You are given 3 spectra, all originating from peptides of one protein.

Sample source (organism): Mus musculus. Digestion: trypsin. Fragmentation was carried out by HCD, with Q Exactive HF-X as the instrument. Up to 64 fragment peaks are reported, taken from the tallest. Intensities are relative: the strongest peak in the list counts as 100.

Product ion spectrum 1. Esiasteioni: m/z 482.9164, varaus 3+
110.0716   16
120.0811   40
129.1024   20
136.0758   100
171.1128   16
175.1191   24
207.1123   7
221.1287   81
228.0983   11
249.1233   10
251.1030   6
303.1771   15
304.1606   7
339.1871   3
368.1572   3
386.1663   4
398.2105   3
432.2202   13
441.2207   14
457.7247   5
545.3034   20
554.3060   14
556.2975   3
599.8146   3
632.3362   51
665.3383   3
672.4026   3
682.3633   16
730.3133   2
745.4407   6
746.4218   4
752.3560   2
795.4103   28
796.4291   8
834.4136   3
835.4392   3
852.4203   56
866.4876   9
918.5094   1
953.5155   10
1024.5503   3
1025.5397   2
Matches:
- TFSSASALQIHER (prob. 0.99)
Interpreted peaks: 110.0716 (imm(H)), 120.0811 (imm(F)), 175.1191 (y1), 221.1287 (a2), 249.1233 (b2), 304.1606 (y2), 441.2207 (y3), 554.3060 (y4), 556.2975 (y10^2+), 599.8146 (y11^2+), 665.3383 (y5-NH3), 682.3633 (y5), 866.4876 (y7), 953.5155 (y8), 1024.5503 (y9)
Likely also present: LGYSLEQR (2+, m/z 483.26): 171.1128 (b2), 303.1771 (y2), 432.2202 (y3), 545.3034 (y4), 632.3362 (y5), 852.4203 (y7)

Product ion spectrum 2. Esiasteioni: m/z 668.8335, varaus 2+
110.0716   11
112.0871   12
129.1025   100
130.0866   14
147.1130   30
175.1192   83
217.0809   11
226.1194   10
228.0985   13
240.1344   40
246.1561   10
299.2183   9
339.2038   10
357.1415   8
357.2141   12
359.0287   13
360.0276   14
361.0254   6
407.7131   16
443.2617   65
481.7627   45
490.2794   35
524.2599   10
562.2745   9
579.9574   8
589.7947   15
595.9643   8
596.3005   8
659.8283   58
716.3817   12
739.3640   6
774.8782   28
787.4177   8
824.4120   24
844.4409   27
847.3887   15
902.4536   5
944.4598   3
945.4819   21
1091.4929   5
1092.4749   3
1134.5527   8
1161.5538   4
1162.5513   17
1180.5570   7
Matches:
- ASSETGASRPFAR (prob. 0.99)
Interpreted peaks: 112.0871 (imm(R-NH3)), 175.1192 (y1), 217.0809 (int. SE), 228.0985 (b3-H2O), 246.1561 (y2), 357.1415 (b4-H2O), 481.7627 (y9^2+), 490.2794 (y4), 589.7947 (y11^2+), 659.8283 (prec-H2O^2+), 716.3817 (y6-NH3), 787.4177 (y7-NH3), 844.4409 (y8-NH3), 847.3887 (b9), 944.4598 (b10), 945.4819 (y9-NH3), 1091.4929 (b11), 1134.5527 (a12), 1161.5538 (y11-NH3), 1162.5513 (b12)

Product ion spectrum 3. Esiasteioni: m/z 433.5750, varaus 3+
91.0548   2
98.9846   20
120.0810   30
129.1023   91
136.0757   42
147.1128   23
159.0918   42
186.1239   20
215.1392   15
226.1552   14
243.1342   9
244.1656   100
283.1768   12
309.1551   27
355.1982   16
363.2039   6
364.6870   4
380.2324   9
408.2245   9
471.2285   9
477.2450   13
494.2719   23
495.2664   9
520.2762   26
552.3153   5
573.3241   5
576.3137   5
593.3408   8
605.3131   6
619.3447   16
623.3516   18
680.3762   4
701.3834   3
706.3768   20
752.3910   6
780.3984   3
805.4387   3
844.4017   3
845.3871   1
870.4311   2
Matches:
- GKPPNVSVFEPK (prob. 0.99)
Interpreted peaks: 120.0810 (imm(F)), 129.1023 (y1-H2O), 147.1128 (y1), 186.1239 (b2), 226.1552 (y2-H2O), 244.1656 (y2), 283.1768 (b3), 309.1551 (int. PPN), 355.1982 (y3-H2O), 363.2039 (b4-NH3), 380.2324 (b4), 408.2245 (int. PPNV), 477.2450 (b5-NH3), 494.2719 (b5), 520.2762 (y4), 576.3137 (b6-NH3), 593.3408 (b6), 619.3447 (y5), 680.3762 (b7), 706.3768 (y6), 805.4387 (y7)

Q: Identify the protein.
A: Sal-like protein 3 (Sall3, Q62255).

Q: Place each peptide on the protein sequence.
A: GKPPNVSVFEPK (406-417), TFSSASALQIHER (1141-1153), ASSETGASRPFAR (1297-1309).

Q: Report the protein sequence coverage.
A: Sequence coverage is 3% (38 of 1320 residues).